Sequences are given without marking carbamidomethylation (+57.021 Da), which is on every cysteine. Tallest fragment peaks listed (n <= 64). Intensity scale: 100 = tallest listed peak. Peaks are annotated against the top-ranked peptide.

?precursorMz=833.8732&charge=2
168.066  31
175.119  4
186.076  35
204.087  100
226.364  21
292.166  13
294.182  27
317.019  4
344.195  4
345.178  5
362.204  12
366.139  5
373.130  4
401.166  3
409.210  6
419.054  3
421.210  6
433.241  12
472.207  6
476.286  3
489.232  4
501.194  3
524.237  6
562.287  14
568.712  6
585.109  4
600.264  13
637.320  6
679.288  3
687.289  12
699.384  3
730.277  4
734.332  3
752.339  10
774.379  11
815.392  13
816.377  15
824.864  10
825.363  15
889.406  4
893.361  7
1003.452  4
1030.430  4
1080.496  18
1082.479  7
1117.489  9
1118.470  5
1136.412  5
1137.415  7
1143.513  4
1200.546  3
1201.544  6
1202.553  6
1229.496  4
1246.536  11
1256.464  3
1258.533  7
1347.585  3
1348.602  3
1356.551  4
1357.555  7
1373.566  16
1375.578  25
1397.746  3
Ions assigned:
| m/z | ion |
|---|---|
| 294.182 | y2 +FK |
| 409.210 | y3 +D |
| 524.237 | y4 +D |
| 637.320 | y5 +L |
| 774.379 | y6 +H |
| 889.406 | y7 +D |
| 1003.452 | y8 +N |
| 1117.489 | y9 +N |
| 1246.536 | y10 +E |
| 1375.578 | y11 +E |
| 752.339 | y12²⁺ +K |
| 292.166 | b2 +YK |
| 421.210 | b3 +E |
| 893.361 | b7 |
| 1030.430 | b8 +H |
| 1143.513 | b9 +L |
| 1258.533 | b10 +D |
| 1373.566 | b11 +D |
| 687.289 | b11²⁺ |
| 1229.496 | y10-NH3 |
| 1357.555 | y11-H2O |
| 679.288 | y11-H2O²⁺ |
| 1356.551 | b11-NH3 |
| 824.864 | precursor-H2O²⁺ |
| 825.363 | precursor-NH3²⁺ |
Leading candidate: YKEENNDHLDDFK (confidence 99%)
Elemental formula: C72H103N19O27
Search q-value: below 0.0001

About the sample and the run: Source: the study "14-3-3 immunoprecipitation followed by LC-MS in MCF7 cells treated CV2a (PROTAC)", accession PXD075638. The sample analysed here came from Homo sapiens. Recorded for this sample: strain: MCF7; material: cells; extract: pan-14-3-3 immunoprecipitation. Protein digestion was performed with trypsin. Setup: Orbitrap Exploris 480, HCD.